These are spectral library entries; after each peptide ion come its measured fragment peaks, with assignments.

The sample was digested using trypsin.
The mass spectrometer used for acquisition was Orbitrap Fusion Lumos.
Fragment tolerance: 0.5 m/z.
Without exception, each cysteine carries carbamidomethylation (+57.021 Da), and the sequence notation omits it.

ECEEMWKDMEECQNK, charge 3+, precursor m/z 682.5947
102.07 [27] <a1>
129.05 [100] <y1-H2O>
130.06 [11]
147.12 [19] <y1>
157.12 [16]
159.10 [21] <immonium W>
175.10 [10]
181.12 [10]
185.09 [30]
186.18 [7]
187.22 [8]
199.09 [11]
225.06 [7]
226.07 [11]
227.13 [15]
233.17 [9]
241.05 [8]
243.18 [10] <y2-H2O>
244.17 [37] <y2-NH3>
259.12 [21]
261.17 [25] <y2>
272.13 [53] <b2-H2O>
290.11 [37] <b2>
298.23 [36]
299.17 [15]
310.13 [16]
315.32 [8]
327.20 [12]
371.12 [10]
372.10 [18]
373.12 [7]
390.07 [10]
400.16 [12]
401.12 [24] <b3-H2O>
419.12 [12] <b3>
451.24 [7]
490.16 [8]
530.17 [45] <b4-H2O>
532.28 [8] <y4-NH3>
549.34 [16] <y4>
561.31 [8]
584.77 [7]
591.34 [15] <y9++>
615.36 [8]
617.32 [17]
618.36 [8]
633.63 [11]
660.20 [11]
664.97 [9]
678.29 [20] <y5>
690.17 [9]
796.40 [39]
797.30 [18]
801.30 [12]
805.45 [14]
807.35 [29] <y6>
814.24 [20]
819.29 [8]
860.98 [9]
878.74 [17]
907.42 [13]
924.39 [12]
925.38 [9]
938.25 [17]
Reliability: very strong, 99%

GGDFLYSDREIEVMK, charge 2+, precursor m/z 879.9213
104.08 [16] <immonium M>
115.07 [11] <b2>
120.12 [100] <immonium F>
129.07 [68] <y1-H2O>
130.04 [44]
136.04 [21] <immonium Y>
147.12 [96] <y1>
203.13 [10]
204.17 [6]
226.19 [15]
229.13 [12]
230.09 [51] <b3>
233.26 [8]
235.08 [13]
243.16 [9]
260.10 [22] <y2-H2O>
261.17 [19]
278.15 [99] <y2>
298.15 [16]
331.03 [9]
332.09 [8]
342.12 [9]
343.15 [14]
349.18 [79] <a4>
377.11 [71] <b4 or y3>
384.17 [10]
385.22 [8]
403.12 [10]
417.27 [15]
444.24 [11]
445.15 [12]
462.13 [36] <a5>
472.14 [11] <b5-H2O>
488.22 [14] <y4-H2O>
490.21 [24] <b5>
495.13 [12]
498.58 [7]
506.23 [19] <y4>
528.14 [20]
561.73 [8]
570.83 [8] <b10++>
583.05 [10]
601.31 [7] <y5-H2O>
613.34 [11]
627.33 [10] <b11++>
635.29 [15] <b6-H2O>
640.27 [7]
651.17 [8]
653.17 [12] <b6>
691.83 [15] <y11++ or b12++>
730.26 [31]
736.36 [7]
747.31 [9]
748.46 [9]
764.43 [11]
765.42 [32] <y12++>
808.49 [9]
829.28 [11]
865.44 [8]
893.35 [34]
904.39 [13] <y7>
1269.57 [9] <y10>
1382.61 [26] <b12 or y11>
1584.77 [13]
Reliability: very strong, 99%